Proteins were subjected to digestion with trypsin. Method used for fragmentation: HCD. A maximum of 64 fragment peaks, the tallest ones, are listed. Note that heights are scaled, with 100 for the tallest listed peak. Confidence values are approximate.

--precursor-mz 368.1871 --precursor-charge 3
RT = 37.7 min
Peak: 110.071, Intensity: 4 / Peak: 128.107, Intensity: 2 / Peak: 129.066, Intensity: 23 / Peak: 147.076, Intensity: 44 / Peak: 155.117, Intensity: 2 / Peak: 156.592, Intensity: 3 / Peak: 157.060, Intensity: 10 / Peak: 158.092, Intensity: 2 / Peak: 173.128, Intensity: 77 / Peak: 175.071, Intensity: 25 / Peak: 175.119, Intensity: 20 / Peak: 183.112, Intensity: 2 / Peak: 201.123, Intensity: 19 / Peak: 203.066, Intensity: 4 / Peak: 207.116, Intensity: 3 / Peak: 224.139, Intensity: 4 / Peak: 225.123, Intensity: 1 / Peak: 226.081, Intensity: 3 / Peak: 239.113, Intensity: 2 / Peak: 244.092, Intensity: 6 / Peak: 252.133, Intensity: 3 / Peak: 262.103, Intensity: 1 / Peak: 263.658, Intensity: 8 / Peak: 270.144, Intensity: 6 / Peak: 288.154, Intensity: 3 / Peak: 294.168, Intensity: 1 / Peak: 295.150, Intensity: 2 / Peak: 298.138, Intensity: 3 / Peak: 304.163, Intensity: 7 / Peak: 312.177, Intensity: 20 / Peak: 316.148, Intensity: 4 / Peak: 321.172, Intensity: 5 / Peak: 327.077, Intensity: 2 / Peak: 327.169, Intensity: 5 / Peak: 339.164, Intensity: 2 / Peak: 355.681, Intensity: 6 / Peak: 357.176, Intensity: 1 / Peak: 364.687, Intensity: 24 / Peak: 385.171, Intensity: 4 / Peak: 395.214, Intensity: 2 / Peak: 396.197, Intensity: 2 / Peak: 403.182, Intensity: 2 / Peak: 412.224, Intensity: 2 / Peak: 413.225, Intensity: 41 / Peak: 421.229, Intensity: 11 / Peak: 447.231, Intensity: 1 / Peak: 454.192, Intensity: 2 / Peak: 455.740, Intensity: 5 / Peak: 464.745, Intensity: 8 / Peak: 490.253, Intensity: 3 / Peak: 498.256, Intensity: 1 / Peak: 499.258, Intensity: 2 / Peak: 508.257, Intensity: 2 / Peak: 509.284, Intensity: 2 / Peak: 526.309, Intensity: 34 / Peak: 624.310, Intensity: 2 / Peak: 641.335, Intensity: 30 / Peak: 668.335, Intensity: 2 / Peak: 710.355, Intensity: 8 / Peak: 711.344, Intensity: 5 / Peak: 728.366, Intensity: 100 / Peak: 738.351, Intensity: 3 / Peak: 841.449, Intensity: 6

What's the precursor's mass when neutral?
The value is 1101.539 Da, the product of (m/z − 1.00728) and 3.

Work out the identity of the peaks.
{"728.366": "y6", "173.128": "SL-CO internal", "147.076": "a2", "413.225": "y3", "526.309": "y4", "641.335": "y5", "175.071": "b2", "364.687": "y6++", "175.119": "y1", "312.177": "y2", "201.123": "SL internal", "421.229": "y7++", "157.060": "b2-H2O", "263.658": "y4++", "710.355": "y6-H2O", "464.745": "y8++", "244.092": "b3-H2O", "270.144": "SSL-H2O internal", "841.449": "y7", "355.681": "y6-H2O++", "321.172": "y5++", "455.740": "y8-H2O++", "711.344": "y6-NH3", "110.071": "imm(H)", "316.148": "LSD internal", "203.066": "SD internal", "207.116": "y3++", "288.154": "SSL internal", "156.592": "y2++", "298.138": "LSD-H2O internal", "403.182": "SLSD internal", "624.310": "y5-NH3", "412.224": "y7-H2O++", "295.150": "y2-NH3", "396.197": "y3-NH3", "158.092": "y1-NH3", "509.284": "y4-NH3", "183.112": "SL-H2O internal", "508.257": "y9++", "239.113": "TH internal", "499.258": "y9-H2O++", "395.214": "y3-H2O", "357.176": "b4-H2O", "294.168": "y2-H2O", "262.103": "b3"}

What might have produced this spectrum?
#1 SSSLSDLTHR - confident

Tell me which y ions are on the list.
y1, y2, y3, y4, y5, y6, y7, y8 and y9.

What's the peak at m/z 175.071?
Assignment for m/z 175.071: b2, i.e. the first 2 residues (SS), charge 1+.

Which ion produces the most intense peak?
m/z 728.366 is assigned as y6, that is, the last 6 residues (SDLTHR), charge 1+.

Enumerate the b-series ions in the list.
b2 and b3.